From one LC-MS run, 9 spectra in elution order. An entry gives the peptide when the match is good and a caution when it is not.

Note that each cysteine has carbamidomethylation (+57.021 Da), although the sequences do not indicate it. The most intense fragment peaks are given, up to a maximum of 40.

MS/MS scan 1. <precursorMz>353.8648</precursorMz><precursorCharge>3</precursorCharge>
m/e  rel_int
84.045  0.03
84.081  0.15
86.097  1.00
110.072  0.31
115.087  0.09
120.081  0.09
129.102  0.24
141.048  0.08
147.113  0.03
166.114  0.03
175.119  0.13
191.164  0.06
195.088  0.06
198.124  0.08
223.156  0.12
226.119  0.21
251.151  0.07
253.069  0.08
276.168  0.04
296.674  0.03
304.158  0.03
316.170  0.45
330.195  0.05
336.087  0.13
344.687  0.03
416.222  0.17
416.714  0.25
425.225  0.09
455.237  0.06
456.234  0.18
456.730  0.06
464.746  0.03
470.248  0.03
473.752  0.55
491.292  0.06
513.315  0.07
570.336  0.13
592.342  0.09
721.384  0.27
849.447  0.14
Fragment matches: 84.045: imm(E-H2O), 84.081: imm(K-NH3), 86.097: imm(L/I), 175.119: y1, 198.124: internal PQ-CO, 226.119: internal PQ, 276.168: y2, 296.674: y5^2, 316.170: y8^3, 416.222: y7-H2O^2, 416.714: y7-NH3^2, 425.225: y7^2, 464.746: y8-H2O^2, 473.752: y8^2, 491.292: y4, 592.342: y5, 721.384: y6, 849.447: y7
Match: IPQETSKTR, 0.99
Mass error: +0.5 ppm
Share of listed intensity explained: 65%
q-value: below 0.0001

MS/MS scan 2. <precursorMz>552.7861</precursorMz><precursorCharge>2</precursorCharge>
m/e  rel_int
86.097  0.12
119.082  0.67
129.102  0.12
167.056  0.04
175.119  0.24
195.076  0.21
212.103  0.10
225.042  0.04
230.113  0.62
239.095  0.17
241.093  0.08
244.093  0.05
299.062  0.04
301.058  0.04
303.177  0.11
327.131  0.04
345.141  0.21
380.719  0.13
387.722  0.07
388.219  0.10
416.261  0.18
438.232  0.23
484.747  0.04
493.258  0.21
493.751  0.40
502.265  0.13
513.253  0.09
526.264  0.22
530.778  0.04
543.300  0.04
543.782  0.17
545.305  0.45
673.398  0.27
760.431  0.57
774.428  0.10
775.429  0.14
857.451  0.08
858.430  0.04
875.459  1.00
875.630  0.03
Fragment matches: 86.097: imm(L/I), 175.119: y1, 212.103: b2-H2O, 230.113: b2, 244.093: internal QD, 303.177: y2, 327.131: b3-H2O, 345.141: b3, 380.719: y6^2, 416.261: y3, 438.232: y7^2, 493.258: y8-H2O^2, 493.751: y8-NH3^2, 502.265: y8^2, 543.782: precursor-H2O^2, 545.305: y4, 673.398: y5, 760.431: y6, 857.451: y7-H2O, 858.430: y7-NH3, 875.459: y7
Match: TQDSKELQR, 0.99
Mass error: +0.5 ppm
Share of listed intensity explained: 70%
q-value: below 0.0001

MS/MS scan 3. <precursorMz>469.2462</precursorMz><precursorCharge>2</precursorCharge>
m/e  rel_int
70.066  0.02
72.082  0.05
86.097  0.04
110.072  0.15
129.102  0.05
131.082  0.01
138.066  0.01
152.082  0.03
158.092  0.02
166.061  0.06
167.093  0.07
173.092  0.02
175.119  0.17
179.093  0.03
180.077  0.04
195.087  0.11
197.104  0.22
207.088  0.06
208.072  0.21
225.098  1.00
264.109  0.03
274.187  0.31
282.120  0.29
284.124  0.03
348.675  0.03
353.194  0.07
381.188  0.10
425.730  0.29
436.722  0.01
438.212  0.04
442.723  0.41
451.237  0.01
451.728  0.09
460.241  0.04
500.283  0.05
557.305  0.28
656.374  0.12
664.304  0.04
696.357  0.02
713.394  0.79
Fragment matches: 70.066: imm(P), 72.082: imm(V), 110.072: imm(H), 158.092: y1-NH3, 167.093: internal HG-CO, 175.119: y1, 195.087: internal HG, 197.104: a2, 207.088: b2-H2O, 225.098: b2, 264.109: b3-H2O, 274.187: y2, 282.120: b3, 284.124: internal GPE, 353.194: a4, 381.188: b4, 425.730: y8^2, 438.212: b5, 460.241: precursor-H2O^2, 500.283: y4, 557.305: y5, 656.374: y6, 664.304: b7, 713.394: y7
Match: SHGVGPEVR, 0.99
Mass error: +0.1 ppm
Share of listed intensity explained: 80%
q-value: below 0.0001

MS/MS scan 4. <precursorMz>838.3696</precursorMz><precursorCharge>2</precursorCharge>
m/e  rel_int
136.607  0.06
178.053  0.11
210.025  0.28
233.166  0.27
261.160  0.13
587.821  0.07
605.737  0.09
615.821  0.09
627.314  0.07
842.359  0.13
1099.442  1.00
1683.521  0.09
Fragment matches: 233.166: a2, 261.160: b2, 605.737: y10-NH3^2, 842.359: y7, 1099.442: y9
Match: FLSTQPCPDCHGTR, 0.60

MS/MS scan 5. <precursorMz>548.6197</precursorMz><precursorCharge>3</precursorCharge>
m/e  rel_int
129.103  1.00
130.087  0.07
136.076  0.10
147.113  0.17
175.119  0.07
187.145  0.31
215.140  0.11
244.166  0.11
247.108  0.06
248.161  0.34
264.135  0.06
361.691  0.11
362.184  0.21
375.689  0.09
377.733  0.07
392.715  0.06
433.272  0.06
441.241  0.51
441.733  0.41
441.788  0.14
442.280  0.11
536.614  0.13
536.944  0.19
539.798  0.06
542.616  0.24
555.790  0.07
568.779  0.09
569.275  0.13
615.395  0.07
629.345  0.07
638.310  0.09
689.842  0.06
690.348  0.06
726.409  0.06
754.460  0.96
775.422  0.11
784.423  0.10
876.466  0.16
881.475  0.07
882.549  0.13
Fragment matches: 129.103: y1-H2O, 130.087: y1-NH3, 136.076: imm(Y), 147.113: y1, 248.161: y2, 264.135: a2, 375.689: b6-H2O^2, 542.616: precursor-H2O^3, 555.790: y10^2, 568.779: b10-H2O^2, 569.275: b10-NH3^2, 689.842: b12-H2O^2, 690.348: b12-H2O^2+i, 775.422: y7, 876.466: y8
Match: QYKNPHTGEVIETK, 0.90
Mass error: +3.5 ppm
Share of listed intensity explained: 39%
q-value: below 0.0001

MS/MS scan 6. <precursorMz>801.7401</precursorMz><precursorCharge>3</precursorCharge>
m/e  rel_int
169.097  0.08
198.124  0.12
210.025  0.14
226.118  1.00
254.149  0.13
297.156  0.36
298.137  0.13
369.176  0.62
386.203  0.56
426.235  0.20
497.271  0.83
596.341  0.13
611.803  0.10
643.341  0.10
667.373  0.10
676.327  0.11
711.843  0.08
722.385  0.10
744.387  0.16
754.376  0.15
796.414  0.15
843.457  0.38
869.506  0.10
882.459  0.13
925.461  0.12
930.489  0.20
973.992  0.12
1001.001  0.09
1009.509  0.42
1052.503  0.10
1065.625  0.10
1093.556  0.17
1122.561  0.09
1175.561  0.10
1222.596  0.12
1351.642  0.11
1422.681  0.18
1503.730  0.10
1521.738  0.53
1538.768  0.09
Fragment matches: 169.097: internal PA, 198.124: internal PQ-CO, 226.118: internal PQ, 254.149: b3-H2O, 297.156: internal APQ, 369.176: y4-NH3, 386.203: y4, 426.235: internal KPAE, 611.803: b11^2, 676.327: b12^2, 711.843: b13^2, 744.387: b7, 754.376: y8, 843.457: b8, 882.459: y9, 930.489: b9, 973.992: b18^2, 1001.001: b19-NH3^2, 1009.509: b19^2, 1093.556: b10, 1222.596: b11, 1351.642: b12, 1422.681: b13, 1503.730: b14-H2O, 1521.738: b14
Match: ATVTDKQVSYEEAVKPAEAPQAA, 0.99
Mass error: +0.8 ppm
Share of listed intensity explained: 72%
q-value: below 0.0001

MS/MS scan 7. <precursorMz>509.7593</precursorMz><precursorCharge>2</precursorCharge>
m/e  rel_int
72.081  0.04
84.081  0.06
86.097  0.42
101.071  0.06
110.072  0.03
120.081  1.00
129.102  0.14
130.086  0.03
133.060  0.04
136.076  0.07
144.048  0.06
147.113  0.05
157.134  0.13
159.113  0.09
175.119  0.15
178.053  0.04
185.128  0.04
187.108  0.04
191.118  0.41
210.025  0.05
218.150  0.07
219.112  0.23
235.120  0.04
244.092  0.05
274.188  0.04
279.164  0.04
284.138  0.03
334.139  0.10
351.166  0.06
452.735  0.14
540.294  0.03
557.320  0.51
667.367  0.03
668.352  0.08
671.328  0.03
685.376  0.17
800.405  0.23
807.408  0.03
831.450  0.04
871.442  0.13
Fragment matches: 72.081: imm(V), 101.071: imm(Q), 120.081: imm(F), 175.119: y1, 191.118: a2, 219.112: b2, 244.092: internal DQ, 274.188: y2, 279.164: y4^2, 284.138: internal PW, 334.139: b3, 540.294: y4-NH3, 557.320: y4, 668.352: y5-NH3, 685.376: y5, 800.405: y6, 871.442: y7
Match: FADQPWVR, 0.99
Mass error: +0.8 ppm
Share of listed intensity explained: 65%
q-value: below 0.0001

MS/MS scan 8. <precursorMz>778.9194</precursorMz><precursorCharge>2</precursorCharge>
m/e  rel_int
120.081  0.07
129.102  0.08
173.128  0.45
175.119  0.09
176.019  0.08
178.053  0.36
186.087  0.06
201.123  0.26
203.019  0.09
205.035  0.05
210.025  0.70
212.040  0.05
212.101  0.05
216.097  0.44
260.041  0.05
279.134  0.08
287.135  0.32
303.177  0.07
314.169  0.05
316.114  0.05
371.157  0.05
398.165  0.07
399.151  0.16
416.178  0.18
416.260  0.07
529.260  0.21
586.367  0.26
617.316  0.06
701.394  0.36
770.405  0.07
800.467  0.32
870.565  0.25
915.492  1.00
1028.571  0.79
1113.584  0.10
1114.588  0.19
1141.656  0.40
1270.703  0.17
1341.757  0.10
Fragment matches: 175.119: y1, 186.087: internal NA, 216.097: b2, 287.135: b3, 303.177: y2, 314.169: internal AEL, 398.165: b4-H2O, 399.151: b4-NH3, 416.178: b4, 416.260: y3, 529.260: b5, 586.367: y5, 701.394: y6, 770.405: precursor-NH3^2, 800.467: y7, 915.492: y8, 1028.571: y9, 1141.656: y10, 1270.703: y11
Match: TNAELIDVDAVIQR, 0.99
Mass error: +2.4 ppm
Share of listed intensity explained: 62%
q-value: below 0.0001

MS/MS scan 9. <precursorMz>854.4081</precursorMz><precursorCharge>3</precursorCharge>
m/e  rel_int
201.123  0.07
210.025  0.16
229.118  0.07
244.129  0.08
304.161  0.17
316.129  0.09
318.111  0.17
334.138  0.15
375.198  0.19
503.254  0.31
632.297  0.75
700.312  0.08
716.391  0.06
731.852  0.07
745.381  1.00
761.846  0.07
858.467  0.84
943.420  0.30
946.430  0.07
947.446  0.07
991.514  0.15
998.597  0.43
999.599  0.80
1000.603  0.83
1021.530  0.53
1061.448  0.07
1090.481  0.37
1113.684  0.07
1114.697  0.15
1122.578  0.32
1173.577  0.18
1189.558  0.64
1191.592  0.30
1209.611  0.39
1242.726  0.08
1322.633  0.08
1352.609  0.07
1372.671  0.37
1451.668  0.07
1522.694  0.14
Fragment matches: 244.129: b2, 304.161: y2, 375.198: y3, 503.254: y4, 632.297: y5, 745.381: y6, 761.846: b13-H2O^2, 858.467: y7, 943.420: b8, 1021.530: y8, 1090.481: b9, 1122.578: y9, 1189.558: b10, 1191.592: y10-H2O, 1209.611: y10, 1352.609: b11, 1372.671: y11, 1522.694: b13-H2O
Match: KDPPFDNEFVYSTYLLEQAER, 0.99
Mass error: -3.8 ppm
Share of listed intensity explained: 63%
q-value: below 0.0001

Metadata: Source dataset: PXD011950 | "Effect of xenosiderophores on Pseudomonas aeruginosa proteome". Sample: Pseudomonas aeruginosa PAO1. Sample conditions: strain: PAO1; material: cell lysate; medium: iron-starvation medium. Digested with trypsin. The instrument in this experiment was Q Exactive.